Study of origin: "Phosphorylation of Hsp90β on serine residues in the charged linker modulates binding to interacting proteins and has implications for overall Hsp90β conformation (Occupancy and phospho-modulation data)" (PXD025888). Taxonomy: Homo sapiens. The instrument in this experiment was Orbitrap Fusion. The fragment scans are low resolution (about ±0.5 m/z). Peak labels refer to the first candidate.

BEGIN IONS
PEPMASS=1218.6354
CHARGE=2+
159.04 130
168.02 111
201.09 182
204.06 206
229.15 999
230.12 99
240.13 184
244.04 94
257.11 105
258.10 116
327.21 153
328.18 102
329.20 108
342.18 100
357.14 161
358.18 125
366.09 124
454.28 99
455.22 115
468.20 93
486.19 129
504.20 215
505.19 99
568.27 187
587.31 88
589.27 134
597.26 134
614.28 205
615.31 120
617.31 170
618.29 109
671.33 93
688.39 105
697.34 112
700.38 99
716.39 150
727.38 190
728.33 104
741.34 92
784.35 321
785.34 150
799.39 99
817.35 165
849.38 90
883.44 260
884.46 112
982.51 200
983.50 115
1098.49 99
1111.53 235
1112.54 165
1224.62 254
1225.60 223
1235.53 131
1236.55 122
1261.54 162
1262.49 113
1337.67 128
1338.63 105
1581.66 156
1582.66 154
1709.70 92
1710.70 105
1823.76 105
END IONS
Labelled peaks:
ion	m/z
a2	201.09
b2	229.15
y3	327.21
y4	455.22
b4-H2O	468.20
b4	486.19
y5	568.27
b5-NH3	597.26
b5	614.28
y6	697.34
b6	727.38
b6 iso1	728.33
y7	784.35
y7 iso1	785.34
y8	883.44
y8 iso1	884.46
y9	982.51
y9 iso1	983.50
y10	1111.53
y10 iso1	1112.54
y11	1224.62
y11 iso1	1225.60
y12	1337.67
y12 iso1	1338.63
y14	1581.66
y14 iso1	1582.66
Plausible peptides: {"DLEQQLQDELLEVVSELQTAK(+8.01)": 0.99}
Modified residues: a heavy SILAC label on K21
Formula: C98[13C]6H174N24[15N]2O40
Theoretical neutral mass: 2435.2523 Da
Mass error: +1.6 ppm
Explained intensity: 53%
Cleavages seen: 15 of 20
Protein: Rho GTPase-activating protein 4 (ARHGAP4, P98171)
Residues: 148-168
Organism: Homo sapiens